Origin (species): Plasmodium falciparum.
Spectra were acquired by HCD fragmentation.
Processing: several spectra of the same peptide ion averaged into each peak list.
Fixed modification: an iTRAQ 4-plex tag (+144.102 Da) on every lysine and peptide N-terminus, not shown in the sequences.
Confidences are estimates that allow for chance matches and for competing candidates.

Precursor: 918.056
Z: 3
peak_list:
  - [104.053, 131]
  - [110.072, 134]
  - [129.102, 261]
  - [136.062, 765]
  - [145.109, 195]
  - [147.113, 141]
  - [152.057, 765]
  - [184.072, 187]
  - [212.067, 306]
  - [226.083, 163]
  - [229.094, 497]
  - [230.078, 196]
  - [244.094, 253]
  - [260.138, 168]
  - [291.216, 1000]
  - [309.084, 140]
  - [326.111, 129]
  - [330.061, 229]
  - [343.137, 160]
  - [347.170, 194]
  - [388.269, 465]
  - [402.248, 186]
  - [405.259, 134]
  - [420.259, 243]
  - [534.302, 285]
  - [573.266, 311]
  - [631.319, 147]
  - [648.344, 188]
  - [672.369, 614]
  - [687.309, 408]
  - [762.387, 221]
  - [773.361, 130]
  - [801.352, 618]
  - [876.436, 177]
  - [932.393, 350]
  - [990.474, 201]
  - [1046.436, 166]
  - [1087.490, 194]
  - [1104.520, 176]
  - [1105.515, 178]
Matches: {"DSPENNMNENNNMNNNNNNEK": "confident"}
Share of listed intensity explained: 61% | Bond coverage: 15 of 20
Peak annotations: 104.05 is Imm-M, 145.11 is cleaved tag, 226.08 is int. EN-H2O, 229.09 is int. NN, 244.09 is int. EN, 260.14 is b1, 291.22 is y1, 343.14 is int. NNN, 347.17 is b2, 402.25 is y2-H2O, 420.26 is y2, 534.30 is y3, 573.27 is b4, 631.32 is y4-NH3, 648.34 is y4, 687.31 is b5, 762.39 is y5, 773.36 is a6, 801.35 is b6, 876.44 is y6, 932.39 is b7, 990.47 is y7, 1046.44 is b8, 1087.49 is y8-NH3, 1104.52 is y8, 1105.52 is y8+i